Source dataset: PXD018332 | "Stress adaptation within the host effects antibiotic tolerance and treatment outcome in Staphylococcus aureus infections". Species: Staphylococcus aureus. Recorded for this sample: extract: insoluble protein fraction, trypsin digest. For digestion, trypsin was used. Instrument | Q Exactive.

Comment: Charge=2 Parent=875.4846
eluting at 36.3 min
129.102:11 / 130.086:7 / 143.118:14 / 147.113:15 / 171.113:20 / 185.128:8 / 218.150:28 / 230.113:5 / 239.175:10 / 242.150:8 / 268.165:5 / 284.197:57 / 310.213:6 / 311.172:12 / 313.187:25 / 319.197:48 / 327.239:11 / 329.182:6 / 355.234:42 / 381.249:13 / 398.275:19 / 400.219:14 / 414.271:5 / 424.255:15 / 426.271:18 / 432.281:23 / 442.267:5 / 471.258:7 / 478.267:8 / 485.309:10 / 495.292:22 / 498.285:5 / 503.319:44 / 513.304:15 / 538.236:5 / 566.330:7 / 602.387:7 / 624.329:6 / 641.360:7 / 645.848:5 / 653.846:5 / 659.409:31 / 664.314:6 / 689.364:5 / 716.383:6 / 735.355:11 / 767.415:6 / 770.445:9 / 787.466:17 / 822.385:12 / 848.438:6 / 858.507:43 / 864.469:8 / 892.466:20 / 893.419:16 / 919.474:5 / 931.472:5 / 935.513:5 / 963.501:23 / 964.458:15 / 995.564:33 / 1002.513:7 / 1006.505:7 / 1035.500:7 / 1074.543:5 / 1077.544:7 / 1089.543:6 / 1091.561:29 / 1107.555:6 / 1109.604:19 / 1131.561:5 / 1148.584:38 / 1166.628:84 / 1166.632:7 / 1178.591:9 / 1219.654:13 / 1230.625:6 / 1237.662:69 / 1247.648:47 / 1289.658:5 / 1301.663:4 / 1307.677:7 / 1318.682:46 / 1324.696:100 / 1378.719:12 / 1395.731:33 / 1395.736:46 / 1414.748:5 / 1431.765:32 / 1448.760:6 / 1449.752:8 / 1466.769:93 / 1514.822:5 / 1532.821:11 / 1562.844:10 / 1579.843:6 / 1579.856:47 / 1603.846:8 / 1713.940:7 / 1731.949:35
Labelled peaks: 129.102 is y1-H2O, 130.086 is y1-NH3, 143.118 is a2, 147.113 is y1, 171.113 is b2, 185.128 is int IA, 218.150 is y2, 230.113 is int AAS, 284.197 is b3, 319.197 is y3, 327.239 is a4, 355.234 is b4, 398.275 is a5, 414.271 is y4-H2O, 426.271 is b5, 432.281 is y4, 485.309 is y5-H2O, 495.292 is b6-H2O, 498.285 is y10 2+, 503.319 is y5, 513.304 is b6, 566.330 is b7-H2O, 602.387 is y6, 624.329 is b14 2+, 641.360 is b8, 653.846 is y14-H2O 2+, 659.409 is y7, 689.364 is y15-H2O 2+, 716.383 is b16 2+, 770.445 is y8-NH3, 787.466 is y8, 858.507 is y9, 864.469 is a10, 892.466 is b10, 963.501 is b11, 995.564 is y10, 1091.561 is b12, 1109.604 is y11, 1131.561 is b13-NH3, 1148.584 is b13, 1166.628 is y12, 1219.654 is y13-H2O, 1230.625 is b14-NH3, 1237.662 is y13, 1247.648 is b14, 1301.663 is b15-NH3, 1307.677 is y14-NH3, 1318.682 is b15, 1324.696 is y14, 1378.719 is y15-NH3, 1395.736 is y15, 1414.748 is b16-NH3, 1431.765 is b16, 1448.760 is y16-H2O, 1449.752 is y16-NH3, 1466.769 is y16, 1532.821 is b17, 1579.856 is y17, 1603.846 is b18
Suggested sequence: GIIAASAGNHAQGVALTAK
Match confidence: confident
Mods: none
Chemical formula: C75H128N24O24
Calculated monoisotopic mass: 1748.9533 Da
Matched intensity: 78%
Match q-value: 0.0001
Neutral mass: 1748.955 Da
Order not fixed by the main ion series: G1-I2